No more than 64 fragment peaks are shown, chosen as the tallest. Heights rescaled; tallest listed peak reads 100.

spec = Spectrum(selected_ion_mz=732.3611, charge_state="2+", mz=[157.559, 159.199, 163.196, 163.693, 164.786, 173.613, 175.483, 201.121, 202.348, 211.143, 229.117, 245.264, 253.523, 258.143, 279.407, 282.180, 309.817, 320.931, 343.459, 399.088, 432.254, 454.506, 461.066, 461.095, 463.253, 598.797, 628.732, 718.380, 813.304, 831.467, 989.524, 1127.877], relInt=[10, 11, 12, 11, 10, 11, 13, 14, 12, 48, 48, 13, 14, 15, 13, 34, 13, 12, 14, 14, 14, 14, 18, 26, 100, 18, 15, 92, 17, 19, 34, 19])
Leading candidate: IDMDGTLSAQVTGR
Conf.: 0.90
Mods: none
Elemental formula: C59H102N18O23S
Monoisotopic mass: 1462.7086 Da
Matched intensity: 32%
Bond coverage: 5 of 13
Measured neutral mass: 1462.708 Da
Residues whose order the peaks leave open: I1-D2, M3-D4, G5-T6, S8-Q10, V11-R14
Marked peaks: 201.121 a(2) | 229.117 b(2) | 258.143 VTG internal | 432.254 y(4) | 718.380 y(7) | 831.467 y(8) | 989.524 y(10)

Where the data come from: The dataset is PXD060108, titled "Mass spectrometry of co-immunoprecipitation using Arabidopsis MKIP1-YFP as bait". The sample derives from Arabidopsis thaliana. Recorded for this sample: strain: Col-0; extract: anti-YFP co-immunoprecipitate. The proteins were cleaved with trypsin. Instrument for these spectra: Q Exactive. The software merged each recognised isotope cluster into one peak at charge 1.